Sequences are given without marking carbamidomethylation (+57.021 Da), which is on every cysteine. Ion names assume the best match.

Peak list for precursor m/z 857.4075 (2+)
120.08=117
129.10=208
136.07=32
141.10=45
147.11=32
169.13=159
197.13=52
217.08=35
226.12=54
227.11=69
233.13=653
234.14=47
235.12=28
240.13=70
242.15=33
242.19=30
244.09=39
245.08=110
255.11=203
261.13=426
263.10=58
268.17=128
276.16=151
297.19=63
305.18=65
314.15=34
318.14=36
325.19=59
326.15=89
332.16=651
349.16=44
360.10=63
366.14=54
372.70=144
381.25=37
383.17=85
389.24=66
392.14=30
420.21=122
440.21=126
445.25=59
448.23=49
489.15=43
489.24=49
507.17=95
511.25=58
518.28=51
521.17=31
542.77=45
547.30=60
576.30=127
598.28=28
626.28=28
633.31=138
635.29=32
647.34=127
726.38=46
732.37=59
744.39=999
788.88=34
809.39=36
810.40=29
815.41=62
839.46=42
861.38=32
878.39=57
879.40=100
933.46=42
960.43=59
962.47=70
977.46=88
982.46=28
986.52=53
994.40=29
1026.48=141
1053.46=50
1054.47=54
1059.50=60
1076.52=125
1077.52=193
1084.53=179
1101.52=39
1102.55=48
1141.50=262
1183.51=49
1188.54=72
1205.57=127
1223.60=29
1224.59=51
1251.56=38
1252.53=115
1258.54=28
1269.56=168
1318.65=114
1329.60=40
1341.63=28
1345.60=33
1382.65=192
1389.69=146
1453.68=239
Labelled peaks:
| m/z | ion |
|---|---|
| 276.16 | y2 |
| 389.24 | y3 |
| 518.28 | y4 |
| 633.31 | y5 |
| 732.37 | y6 |
| 879.40 | y7 |
| 440.21 | y7^2 |
| 1026.48 | y8 |
| 1141.50 | y9 |
| 1269.56 | y10 |
| 635.29 | y10^2 |
| 1382.65 | y11 |
| 1453.68 | y12 |
| 261.13 | b2 |
| 332.16 | b3 |
| 445.25 | b4 |
| 815.41 | y7-64 |
| 1205.57 | y10-64 |
| 1251.56 | y10-18 |
| 1252.53 | y10-17 |
| 626.28 | y10-18^2 |
| 1318.65 | y11-64 |
| 1389.69 | y12-64 |
| 197.13 | b2-64 |
| 268.17 | b3-64 |
| 314.15 | b3-18 |
| 381.25 | b4-64 |
| 233.13 | a2 |
| 120.08 | Imm-F |
Candidate: M[+15.9949]IALQDFM[+15.9949]VDELKE
Conf.: 0.99
Mods: oxidation on M1 and oxidation on M8
Monoisotopic mass: 1712.8001 Da
Share of listed intensity explained: 45%
Backbone bonds with an ion: 11 of 13
Residues the ladder does not order: M1-I2, K13-E14

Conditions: This sample is of Lathyrus oleraceus origin. The sample: material: chloroplast membrane fraction; extract: sucrose gradient membrane fraction, in-gel tryptic digest. Proteolysis: trypsin. The instrument used was Orbitrap Eclipse.